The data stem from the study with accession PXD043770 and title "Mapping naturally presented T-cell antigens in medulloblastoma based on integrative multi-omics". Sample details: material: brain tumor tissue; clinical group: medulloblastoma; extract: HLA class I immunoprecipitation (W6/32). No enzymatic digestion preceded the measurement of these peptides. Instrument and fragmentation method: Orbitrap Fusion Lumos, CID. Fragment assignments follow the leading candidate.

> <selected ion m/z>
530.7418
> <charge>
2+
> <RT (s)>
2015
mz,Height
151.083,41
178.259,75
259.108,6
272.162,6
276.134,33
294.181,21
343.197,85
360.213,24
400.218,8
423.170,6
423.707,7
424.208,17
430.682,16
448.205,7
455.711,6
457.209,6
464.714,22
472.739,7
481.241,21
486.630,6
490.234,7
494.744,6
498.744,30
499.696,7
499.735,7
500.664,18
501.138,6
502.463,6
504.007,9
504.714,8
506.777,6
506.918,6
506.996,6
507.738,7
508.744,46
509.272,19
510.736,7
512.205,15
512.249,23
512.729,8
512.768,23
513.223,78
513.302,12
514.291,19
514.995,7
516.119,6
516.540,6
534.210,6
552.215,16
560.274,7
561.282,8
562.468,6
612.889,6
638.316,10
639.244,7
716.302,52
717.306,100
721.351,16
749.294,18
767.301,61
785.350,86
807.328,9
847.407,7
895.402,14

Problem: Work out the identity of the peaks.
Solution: 785.35 y6, 767.30 b6, 276.13 b2, 498.74 prec-CH4SO²⁺, 294.18 y2, 509.27 y4, 749.29 b6-H2O, 721.35 y6-CH4SO, 552.22 b4, 895.40 b7, 638.32 y5, 639.24 b5, 448.21 b7²⁺, 259.11 b2-NH3, 457.21 y7²⁺, 423.17 b3

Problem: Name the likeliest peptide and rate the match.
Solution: FQM[Oxidation]ESQKF (prob. 99%)

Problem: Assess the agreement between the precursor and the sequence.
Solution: The expected m/z is 530.7420, making the error -0.5 ppm.

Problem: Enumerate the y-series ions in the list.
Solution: y2, y4, y5, y6 and y7.

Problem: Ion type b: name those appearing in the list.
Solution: b2, b3, b4, b5, b6 and b7.